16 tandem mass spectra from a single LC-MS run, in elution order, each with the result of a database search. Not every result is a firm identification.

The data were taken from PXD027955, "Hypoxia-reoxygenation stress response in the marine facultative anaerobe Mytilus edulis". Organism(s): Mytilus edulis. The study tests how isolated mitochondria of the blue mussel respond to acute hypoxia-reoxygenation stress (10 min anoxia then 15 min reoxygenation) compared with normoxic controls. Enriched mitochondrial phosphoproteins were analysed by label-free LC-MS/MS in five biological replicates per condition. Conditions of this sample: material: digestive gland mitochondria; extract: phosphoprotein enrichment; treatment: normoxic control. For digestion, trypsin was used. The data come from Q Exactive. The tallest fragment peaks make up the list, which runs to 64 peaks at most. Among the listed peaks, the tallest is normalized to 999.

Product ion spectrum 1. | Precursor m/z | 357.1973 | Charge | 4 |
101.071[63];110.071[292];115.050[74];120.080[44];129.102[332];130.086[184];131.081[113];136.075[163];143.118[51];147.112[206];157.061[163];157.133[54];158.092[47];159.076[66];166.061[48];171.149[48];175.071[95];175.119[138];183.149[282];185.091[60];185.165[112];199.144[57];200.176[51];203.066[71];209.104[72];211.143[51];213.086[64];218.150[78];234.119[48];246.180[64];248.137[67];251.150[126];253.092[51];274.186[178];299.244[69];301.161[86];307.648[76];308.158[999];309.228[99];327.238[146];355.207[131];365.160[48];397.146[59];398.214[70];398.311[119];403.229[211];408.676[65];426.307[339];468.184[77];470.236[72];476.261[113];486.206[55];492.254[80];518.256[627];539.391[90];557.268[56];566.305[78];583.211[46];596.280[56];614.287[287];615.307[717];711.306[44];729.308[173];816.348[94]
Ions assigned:
imm(H): 110.07
y1-H2O: 129.10
y1-NH3: 130.09
y1: 147.11
a2: 200.18
b2-NH3: 211.14
y2: 218.15
a3: 299.24
y6²⁺: 307.65
b3-H2O: 309.23
b3: 327.24
y3: 355.21
y7²⁺: 365.16
internal-GSDH: 397.15
a4: 398.31
y8²⁺: 408.68
b4: 426.31
y4: 470.24
b5: 539.39
y5: 557.27
y6-H2O: 596.28
y6: 614.29
y7-H2O: 711.31
y7: 729.31
y8: 816.35
Interpretation: KVVVIASDGSDHAK, probability 99%

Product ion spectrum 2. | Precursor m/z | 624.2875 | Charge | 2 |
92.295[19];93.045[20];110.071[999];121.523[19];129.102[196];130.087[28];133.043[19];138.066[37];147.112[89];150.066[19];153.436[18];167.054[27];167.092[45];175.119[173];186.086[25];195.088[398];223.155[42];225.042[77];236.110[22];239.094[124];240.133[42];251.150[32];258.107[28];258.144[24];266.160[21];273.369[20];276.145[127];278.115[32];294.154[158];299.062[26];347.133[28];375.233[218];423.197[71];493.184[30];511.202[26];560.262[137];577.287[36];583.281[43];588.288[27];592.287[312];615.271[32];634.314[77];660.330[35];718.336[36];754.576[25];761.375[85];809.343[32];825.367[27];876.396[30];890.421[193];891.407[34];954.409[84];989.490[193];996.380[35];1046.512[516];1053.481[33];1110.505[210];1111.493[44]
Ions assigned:
imm(H): 110.07
a2: 167.09
y1: 175.12
b2: 195.09
a3: 266.16
b3-H2O: 276.15
b3: 294.15
y3: 375.23
b4: 423.20
y5-NH3: 560.26
y5: 577.29
parent-CH4SO²⁺: 592.29
parent-H2O²⁺: 615.27
y6-CH4SO: 660.33
y7-CH4SO: 761.38
b8-CH4SO: 809.34
y7: 825.37
y8-CH4SO: 890.42
y8: 954.41
y9-CH4SO: 989.49
y10-CH4SO: 1046.51
y9: 1053.48
y10: 1110.51
Interpretation: HGVETM[Oxidation]SDSLR, probability 99%

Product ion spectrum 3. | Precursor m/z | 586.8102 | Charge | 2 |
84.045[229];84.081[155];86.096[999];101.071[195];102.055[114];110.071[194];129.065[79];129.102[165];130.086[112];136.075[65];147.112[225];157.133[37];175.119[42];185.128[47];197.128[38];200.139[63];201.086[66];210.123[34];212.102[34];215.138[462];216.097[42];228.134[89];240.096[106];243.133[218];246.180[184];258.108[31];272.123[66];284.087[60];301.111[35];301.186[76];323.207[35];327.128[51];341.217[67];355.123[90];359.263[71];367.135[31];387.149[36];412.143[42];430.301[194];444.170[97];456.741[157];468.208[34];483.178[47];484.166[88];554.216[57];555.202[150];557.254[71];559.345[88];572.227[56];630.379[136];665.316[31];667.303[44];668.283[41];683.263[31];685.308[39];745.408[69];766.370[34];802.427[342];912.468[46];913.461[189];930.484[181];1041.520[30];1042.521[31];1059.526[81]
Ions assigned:
imm(E-H2O): 84.05
imm(K-NH3): 84.08
imm(L/I): 86.10
imm(Q): 101.07
imm(E): 102.06
y1-H2O: 129.10
y1-NH3: 130.09
y1: 147.11
internal-AI-CO: 157.13
internal-AI: 185.13
internal-AE: 201.09
a2: 215.14
internal-EQ-H2O: 240.10
b2: 243.13
y2: 246.18
internal-EQ: 258.11
internal-AEA: 272.12
internal-QGD: 301.11
y3: 359.26
internal-DAEA: 387.15
y4: 430.30
y9-H2O²⁺: 456.74
y5: 559.35
y6: 630.38
y7: 745.41
y8: 802.43
y9-H2O: 912.47
y9-NH3: 913.46
y9: 930.48
y10-H2O: 1041.52
y10-H2O iso1: 1042.52
y10: 1059.53
Interpretation: IEQGDAEAIVK, probability 99%

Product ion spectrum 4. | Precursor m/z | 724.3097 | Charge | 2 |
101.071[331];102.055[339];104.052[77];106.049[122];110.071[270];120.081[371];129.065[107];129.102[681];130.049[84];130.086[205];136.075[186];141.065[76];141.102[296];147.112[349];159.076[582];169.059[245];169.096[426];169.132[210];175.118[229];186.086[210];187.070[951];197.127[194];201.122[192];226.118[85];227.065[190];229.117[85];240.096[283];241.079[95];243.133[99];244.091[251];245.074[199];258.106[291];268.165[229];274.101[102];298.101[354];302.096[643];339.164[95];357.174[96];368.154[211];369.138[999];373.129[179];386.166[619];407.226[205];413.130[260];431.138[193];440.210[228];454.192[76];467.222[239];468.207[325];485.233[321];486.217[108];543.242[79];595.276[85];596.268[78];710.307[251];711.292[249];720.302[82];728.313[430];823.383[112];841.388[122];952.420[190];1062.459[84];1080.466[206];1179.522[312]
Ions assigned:
a1: 101.07
imm(E): 102.06
y1: 106.05
y2-H2O: 159.08
b2-H2O: 240.10
b2-NH3: 241.08
b2: 258.11
y3-H2O: 274.10
internal-GED: 302.10
internal-EQV-H2O: 339.16
internal-EQV: 357.17
b3-H2O: 368.15
b3-NH3: 369.14
b3: 386.17
internal-EGED: 431.14
b4-H2O: 467.22
b4-NH3: 468.21
b4: 485.23
internal-QDLE: 486.22
b5-H2O: 595.28
b5-NH3: 596.27
b6-H2O: 710.31
b6-NH3: 711.29
y7: 720.30
b6: 728.31
b7-H2O: 823.38
b7: 841.39
b8-H2O: 952.42
y10: 1062.46
Interpretation: QEQVQDLEGEDAS, probability 99%

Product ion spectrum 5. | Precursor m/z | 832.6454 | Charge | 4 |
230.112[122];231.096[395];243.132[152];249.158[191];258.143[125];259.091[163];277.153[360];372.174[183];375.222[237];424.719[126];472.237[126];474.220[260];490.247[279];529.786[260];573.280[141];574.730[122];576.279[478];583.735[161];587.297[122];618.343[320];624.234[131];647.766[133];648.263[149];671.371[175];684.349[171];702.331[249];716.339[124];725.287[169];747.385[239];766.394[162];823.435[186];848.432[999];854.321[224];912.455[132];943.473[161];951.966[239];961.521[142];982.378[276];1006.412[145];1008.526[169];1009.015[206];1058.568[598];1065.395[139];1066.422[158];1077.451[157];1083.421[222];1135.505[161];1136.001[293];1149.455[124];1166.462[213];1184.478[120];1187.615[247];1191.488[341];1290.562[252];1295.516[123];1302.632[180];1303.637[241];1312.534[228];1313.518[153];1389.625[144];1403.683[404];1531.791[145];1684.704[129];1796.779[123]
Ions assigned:
internal-QT: 230.11
b2: 231.10
internal-IE: 243.13
y2-H2O: 258.14
internal-EE: 259.09
internal-IEE: 372.17
y3: 375.22
y7²⁺: 424.72
y4-H2O: 472.24
internal-KTDE: 474.22
y4: 490.25
y9²⁺: 529.79
b10-H2O²⁺: 583.74
y5: 618.34
b11-H2O²⁺: 647.77
b11-NH3²⁺: 648.26
internal-PITEKD: 684.35
b6: 725.29
y6: 747.39
y13²⁺: 766.39
y7: 848.43
b7: 854.32
y16-NH3²⁺: 943.47
y16²⁺: 951.97
y8: 961.52
b8: 982.38
y17²⁺: 1008.53
y9: 1058.57
b9: 1083.42
b19²⁺: 1135.51
b19²⁺ iso1: 1136.00
b10-H2O: 1166.46
b10: 1184.48
y10: 1187.62
b11-NH3: 1295.52
y11: 1302.63
y11 iso1: 1303.64
b11: 1312.53
y12: 1403.68
y13: 1531.79
b15: 1796.78
Interpretation: TEENNHEQTTQIEEIKTDEPITEKDVEK, probability 99%

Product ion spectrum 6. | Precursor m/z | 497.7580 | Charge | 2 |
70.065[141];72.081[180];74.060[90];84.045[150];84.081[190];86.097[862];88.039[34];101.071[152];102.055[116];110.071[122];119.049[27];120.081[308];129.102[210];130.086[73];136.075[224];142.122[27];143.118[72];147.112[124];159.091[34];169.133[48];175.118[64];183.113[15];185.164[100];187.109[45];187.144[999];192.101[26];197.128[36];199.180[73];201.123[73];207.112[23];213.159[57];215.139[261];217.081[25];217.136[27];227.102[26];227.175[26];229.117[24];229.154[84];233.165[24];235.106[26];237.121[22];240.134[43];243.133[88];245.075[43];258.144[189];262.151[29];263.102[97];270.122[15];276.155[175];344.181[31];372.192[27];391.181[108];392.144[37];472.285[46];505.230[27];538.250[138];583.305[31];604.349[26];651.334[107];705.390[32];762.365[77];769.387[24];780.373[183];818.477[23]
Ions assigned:
a1: 74.06
imm(E-H2O): 84.05
imm(K-NH3): 84.08
imm(L/I): 86.10
imm(D): 88.04
imm(E): 102.06
imm(F): 120.08
y1-H2O: 129.10
y1-NH3: 130.09
y1: 147.11
a2: 187.14
b2-H2O: 197.13
b2: 215.14
internal-DE-CO: 217.08
internal-FD-CO: 235.11
internal-LE: 243.13
internal-DE: 245.08
y2-H2O: 258.14
internal-FD: 263.10
y2: 276.16
b3: 344.18
y3: 391.18
internal-FDE: 392.14
internal-EIFD: 505.23
y4: 538.25
y5: 651.33
y6-H2O: 762.37
y6: 780.37
Interpretation: TLEIFDEK, probability 99%

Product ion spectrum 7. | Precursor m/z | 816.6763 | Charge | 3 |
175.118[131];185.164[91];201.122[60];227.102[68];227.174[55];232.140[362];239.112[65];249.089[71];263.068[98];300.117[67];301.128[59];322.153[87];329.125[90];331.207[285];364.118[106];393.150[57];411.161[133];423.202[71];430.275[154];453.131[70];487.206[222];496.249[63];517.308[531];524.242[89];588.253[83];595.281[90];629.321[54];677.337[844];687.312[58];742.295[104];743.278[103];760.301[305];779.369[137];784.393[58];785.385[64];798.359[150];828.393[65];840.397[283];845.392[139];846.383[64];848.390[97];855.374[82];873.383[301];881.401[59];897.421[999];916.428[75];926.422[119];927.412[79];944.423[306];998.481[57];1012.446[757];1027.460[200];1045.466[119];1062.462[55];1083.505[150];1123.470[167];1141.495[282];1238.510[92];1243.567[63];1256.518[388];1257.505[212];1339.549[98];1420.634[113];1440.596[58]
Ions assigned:
y1: 175.12
y2: 232.14
internal-HT: 239.11
internal-TM[Oxidation]: 249.09
internal-M[Oxidation]D: 263.07
internal-YH: 301.13
a2: 322.15
y3: 331.21
internal-TM[Oxidation]D: 364.12
internal-HTGD: 411.16
y4: 430.28
b3: 487.21
y5: 517.31
b4: 588.25
y6: 677.34
b6-H2O: 742.30
b6: 760.30
y7: 840.40
a7: 845.39
b7-H2O: 855.37
b7: 873.38
y8: 897.42
a8: 916.43
b8: 944.42
y9: 1012.45
b9-H2O: 1027.46
b9: 1045.47
y10-H2O: 1123.47
y10: 1141.50
y11-H2O: 1238.51
y11: 1256.52
y12-CH4SO: 1339.55
y13-CH4SO: 1440.60
Interpretation: WYHTGDIATM[Oxidation]DEDGYC[Carbamidomethyl]SVVGR, probability 99%

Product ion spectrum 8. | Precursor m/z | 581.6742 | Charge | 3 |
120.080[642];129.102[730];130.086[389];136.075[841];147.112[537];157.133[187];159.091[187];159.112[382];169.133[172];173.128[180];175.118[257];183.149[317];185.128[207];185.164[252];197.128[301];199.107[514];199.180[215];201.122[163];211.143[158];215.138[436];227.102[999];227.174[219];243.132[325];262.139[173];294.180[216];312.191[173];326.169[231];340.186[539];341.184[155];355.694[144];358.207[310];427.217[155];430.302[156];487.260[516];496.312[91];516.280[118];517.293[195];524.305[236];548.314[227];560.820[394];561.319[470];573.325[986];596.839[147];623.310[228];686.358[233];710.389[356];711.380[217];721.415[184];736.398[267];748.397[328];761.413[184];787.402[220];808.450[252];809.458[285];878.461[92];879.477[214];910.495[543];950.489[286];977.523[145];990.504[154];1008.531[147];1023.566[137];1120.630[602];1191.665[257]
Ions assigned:
y1-H2O: 129.10
y1-NH3: 130.09
y1: 147.11
a2: 169.13
b2: 197.13
y2: 262.14
internal-PIT-H2O: 294.18
internal-PIT: 312.19
b3: 326.17
internal-PEI: 340.19
y6²⁺: 355.69
internal-PTID: 427.22
internal-PEIIA: 524.31
internal-PITVH: 548.31
y10²⁺: 560.82
y10²⁺ iso1: 561.32
y5: 573.33
y8: 910.50
y10: 1120.63
y11: 1191.67
Interpretation: VPEIIAPITVHPTIDK, probability 99%

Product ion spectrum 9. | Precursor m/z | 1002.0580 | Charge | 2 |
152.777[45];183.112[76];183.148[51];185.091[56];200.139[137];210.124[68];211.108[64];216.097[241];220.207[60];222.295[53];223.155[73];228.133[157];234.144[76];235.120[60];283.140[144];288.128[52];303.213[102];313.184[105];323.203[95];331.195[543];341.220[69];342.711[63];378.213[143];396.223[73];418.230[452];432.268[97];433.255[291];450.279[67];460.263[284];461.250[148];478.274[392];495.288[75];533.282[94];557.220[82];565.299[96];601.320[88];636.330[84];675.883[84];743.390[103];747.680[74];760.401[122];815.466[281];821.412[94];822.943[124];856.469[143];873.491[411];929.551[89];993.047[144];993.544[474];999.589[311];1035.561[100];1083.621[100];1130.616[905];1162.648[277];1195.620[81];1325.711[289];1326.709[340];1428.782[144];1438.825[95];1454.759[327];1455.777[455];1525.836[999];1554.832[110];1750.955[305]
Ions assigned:
internal-SP: 185.09
a2: 200.14
b2-H2O: 210.12
b2-NH3: 211.11
b2: 228.13
y2: 234.14
internal-HP: 235.12
internal-PGQ: 283.14
y3-H2O: 313.18
b3-H2O: 323.20
y3: 331.20
b3: 341.22
internal-PGQI: 396.22
y4: 418.23
a4: 450.28
b4-H2O: 460.26
b4-NH3: 461.25
b4: 478.27
internal-PIVNA: 495.29
y5: 565.30
y6: 636.33
b13-NH3²⁺: 675.88
b7-NH3: 743.39
b7: 760.40
y8: 821.41
y16-H2O²⁺: 822.94
b8-NH3: 856.47
b8: 873.49
parent-H2O²⁺: 993.05
parent-NH3²⁺: 993.54
b10: 1083.62
y11: 1130.62
y14: 1428.78
b14: 1438.83
y15: 1525.84
Interpretation: QVIHPGQIPIVNAAFSPSK, probability 99%

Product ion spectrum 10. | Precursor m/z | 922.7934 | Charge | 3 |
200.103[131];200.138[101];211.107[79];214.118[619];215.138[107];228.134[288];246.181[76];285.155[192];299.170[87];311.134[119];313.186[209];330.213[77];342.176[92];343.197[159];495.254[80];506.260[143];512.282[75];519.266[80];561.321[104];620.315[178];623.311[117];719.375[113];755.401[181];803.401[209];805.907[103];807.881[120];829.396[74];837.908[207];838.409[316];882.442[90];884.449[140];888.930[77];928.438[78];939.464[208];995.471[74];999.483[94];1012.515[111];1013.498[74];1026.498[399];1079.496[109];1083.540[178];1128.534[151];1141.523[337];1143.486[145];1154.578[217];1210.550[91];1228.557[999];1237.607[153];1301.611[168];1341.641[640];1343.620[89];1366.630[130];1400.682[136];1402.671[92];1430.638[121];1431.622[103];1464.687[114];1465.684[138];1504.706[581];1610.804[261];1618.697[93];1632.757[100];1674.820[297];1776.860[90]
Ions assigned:
b2: 214.12
y2: 246.18
internal-VQA: 299.17
b3: 313.19
internal-NVQ: 342.18
b5-NH3: 495.25
b5: 512.28
y5: 561.32
b6-NH3: 623.31
y7: 755.40
y15-CH4SO²⁺: 805.91
y15-NH3²⁺: 829.40
y15²⁺: 837.91
y15²⁺ iso1: 838.41
y8: 884.45
y9-NH3: 995.47
y9: 1012.52
y10: 1083.54
y11: 1154.58
y12-CH4SO: 1237.61
y12: 1301.61
y13-CH4SO: 1400.68
y13: 1464.69
y13 iso1: 1465.68
y15-CH4SO: 1610.80
y15: 1674.82
Interpretation: VNVQAQFGFTPLYM[Oxidation]AAQEGHSEVVK, probability 99%

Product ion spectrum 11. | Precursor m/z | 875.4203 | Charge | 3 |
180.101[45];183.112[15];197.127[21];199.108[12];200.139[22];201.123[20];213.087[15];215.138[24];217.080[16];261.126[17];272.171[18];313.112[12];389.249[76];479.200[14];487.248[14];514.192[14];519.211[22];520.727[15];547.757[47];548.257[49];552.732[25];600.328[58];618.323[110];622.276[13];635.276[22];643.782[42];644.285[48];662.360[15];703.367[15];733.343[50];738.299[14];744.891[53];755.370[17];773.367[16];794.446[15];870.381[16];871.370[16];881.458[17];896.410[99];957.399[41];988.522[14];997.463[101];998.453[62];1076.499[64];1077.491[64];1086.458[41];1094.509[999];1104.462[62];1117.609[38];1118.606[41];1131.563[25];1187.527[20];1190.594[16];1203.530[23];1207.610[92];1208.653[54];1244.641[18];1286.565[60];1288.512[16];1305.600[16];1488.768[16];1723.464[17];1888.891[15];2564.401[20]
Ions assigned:
internal-VT-H2O: 183.11
internal-TL-H2O: 197.13
internal-PT: 199.11
internal-VT: 201.12
b2-H2O: 213.09
internal-TL: 215.14
internal-SE: 217.08
y3: 389.25
b8-H2O²⁺: 479.20
y4-NH3: 487.25
b4-H2O: 514.19
y9²⁺: 547.76
y9²⁺ iso1: 548.26
b9²⁺: 552.73
y5: 618.32
b11-H2O²⁺: 643.78
b11-NH3²⁺: 644.29
y6: 733.34
b7-H2O: 870.38
b7-NH3: 871.37
y7: 896.41
b8-H2O: 957.40
y8: 997.46
y9-H2O: 1076.50
y9-NH3: 1077.49
b9-H2O: 1086.46
y9: 1094.51
b9: 1104.46
b10: 1203.53
y10: 1207.61
b11-H2O: 1286.57
Interpretation: ETWDNKNSEVTLIPTYDNDTLR, probability 90%

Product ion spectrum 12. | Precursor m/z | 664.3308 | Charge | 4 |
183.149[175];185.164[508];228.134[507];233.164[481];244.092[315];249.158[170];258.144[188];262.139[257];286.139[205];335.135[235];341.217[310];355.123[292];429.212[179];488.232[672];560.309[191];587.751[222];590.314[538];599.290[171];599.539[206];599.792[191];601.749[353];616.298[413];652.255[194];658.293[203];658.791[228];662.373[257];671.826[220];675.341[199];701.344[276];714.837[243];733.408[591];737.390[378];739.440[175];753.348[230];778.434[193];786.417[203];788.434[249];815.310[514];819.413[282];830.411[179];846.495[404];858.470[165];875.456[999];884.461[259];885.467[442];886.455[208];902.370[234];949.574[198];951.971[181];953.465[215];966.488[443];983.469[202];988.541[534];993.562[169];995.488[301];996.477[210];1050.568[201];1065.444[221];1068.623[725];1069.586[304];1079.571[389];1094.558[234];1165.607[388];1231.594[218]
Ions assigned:
a2: 233.16
y2-H2O: 258.14
y5: 590.31
y20⁴⁺: 599.29
y20⁴⁺ iso1: 599.54
y20⁴⁺ iso2: 599.79
y6-NH3: 701.34
b7: 786.42
y7: 819.41
y8: 966.49
y16²⁺: 983.47
y9: 1079.57
Interpretation: FIPPSFPNM[Oxidation]DYHLIFTQGKEEK, probability 90%

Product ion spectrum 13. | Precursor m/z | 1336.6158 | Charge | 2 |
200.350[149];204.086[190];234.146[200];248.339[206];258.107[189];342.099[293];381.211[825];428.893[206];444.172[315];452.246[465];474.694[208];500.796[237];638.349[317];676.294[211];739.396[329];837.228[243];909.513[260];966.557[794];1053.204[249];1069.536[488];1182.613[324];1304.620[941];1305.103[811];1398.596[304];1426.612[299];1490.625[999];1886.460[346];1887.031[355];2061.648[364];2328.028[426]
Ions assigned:
y2: 234.15
y3: 381.21
b4: 444.17
y4: 452.25
y6: 638.35
y7: 739.40
y9: 909.51
y10: 1069.54
y11: 1182.61
parent-CH4SO²⁺: 1304.62
b13-CH4SO: 1426.61
b13: 1490.63
Interpretation: ADQEIGM[Oxidation]YSHDNIIC[Carbamidomethyl]GITSVAFSK, probability 90%

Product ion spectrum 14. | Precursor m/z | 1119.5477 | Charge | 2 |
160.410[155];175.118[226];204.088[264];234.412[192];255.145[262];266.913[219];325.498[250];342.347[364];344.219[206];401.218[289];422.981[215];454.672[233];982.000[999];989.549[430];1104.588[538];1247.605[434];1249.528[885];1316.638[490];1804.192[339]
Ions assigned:
y1: 175.12
y2-NH3: 255.15
y8: 989.55
y9: 1104.59
b10: 1249.53
y11: 1316.64
Interpretation: FENFEVRPDDVWVVSFPR, probability 60%

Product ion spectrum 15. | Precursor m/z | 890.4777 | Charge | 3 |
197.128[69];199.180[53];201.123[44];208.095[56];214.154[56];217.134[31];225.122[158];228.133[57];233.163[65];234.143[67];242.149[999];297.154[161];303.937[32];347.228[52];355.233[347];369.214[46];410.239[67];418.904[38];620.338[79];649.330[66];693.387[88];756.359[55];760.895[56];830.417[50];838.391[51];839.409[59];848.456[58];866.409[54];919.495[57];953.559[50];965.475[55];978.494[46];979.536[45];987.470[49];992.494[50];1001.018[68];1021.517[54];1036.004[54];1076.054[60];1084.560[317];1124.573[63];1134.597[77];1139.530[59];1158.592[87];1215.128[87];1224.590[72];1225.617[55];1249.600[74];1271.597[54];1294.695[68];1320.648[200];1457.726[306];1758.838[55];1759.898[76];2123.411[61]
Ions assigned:
internal-SI: 201.12
a2: 214.15
b2-NH3: 225.12
y2: 234.14
b2: 242.15
internal-PAQ: 297.15
y3: 347.23
b3: 355.23
internal-PAQL: 410.24
y5: 620.34
y8: 1021.52
y19-NH3²⁺: 1076.05
y19²⁺: 1084.56
y9: 1134.60
y11: 1320.65
y12: 1457.73
Interpretation: IQLFPAQLTSIHADLC[Carbamidomethyl]QLC[Carbamidomethyl]LLSK, probability 90%

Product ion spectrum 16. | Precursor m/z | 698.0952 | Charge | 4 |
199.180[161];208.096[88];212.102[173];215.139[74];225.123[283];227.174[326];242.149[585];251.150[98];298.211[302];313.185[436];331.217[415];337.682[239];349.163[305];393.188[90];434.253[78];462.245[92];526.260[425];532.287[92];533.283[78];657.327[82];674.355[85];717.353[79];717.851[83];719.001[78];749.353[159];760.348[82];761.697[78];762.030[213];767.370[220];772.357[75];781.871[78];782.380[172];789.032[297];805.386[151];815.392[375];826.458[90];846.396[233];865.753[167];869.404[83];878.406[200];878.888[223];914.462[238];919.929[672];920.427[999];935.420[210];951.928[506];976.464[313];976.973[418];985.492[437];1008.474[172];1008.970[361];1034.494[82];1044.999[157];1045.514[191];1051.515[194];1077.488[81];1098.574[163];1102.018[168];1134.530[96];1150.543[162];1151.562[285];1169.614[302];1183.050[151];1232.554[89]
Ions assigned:
b2-NH3: 225.12
b2: 242.15
b3: 313.19
y2: 331.22
y5²⁺: 337.68
internal-PNH: 349.16
internal-LPNH: 462.25
y8²⁺: 526.26
y5-NH3: 657.33
y5: 674.36
y12-CH4SO²⁺: 717.35
y12-CH4SO²⁺ iso1: 717.85
y12²⁺: 749.35
y6-NH3: 772.36
y14-CH4SO²⁺: 846.40
y14²⁺: 878.41
y15-CH4SO²⁺: 919.93
y15-CH4SO²⁺ iso1: 920.43
y7-NH3: 935.42
y15²⁺: 951.93
y16-CH4SO²⁺: 976.46
y16-CH4SO²⁺ iso1: 976.97
y16²⁺: 1008.47
y16²⁺ iso1: 1008.97
y8-NH3: 1034.49
y8: 1051.52
Interpretation: LQALPNHLFEELAM[Oxidation]DVYDEVDRR, probability 90%
Probably mixed in: LLAIAVGTDFTFK (2+, m/z 698.40): b2 227.17, b3 298.21, y7 815.39, y8 914.46, y9 985.49, y10 1098.57, y11 1169.61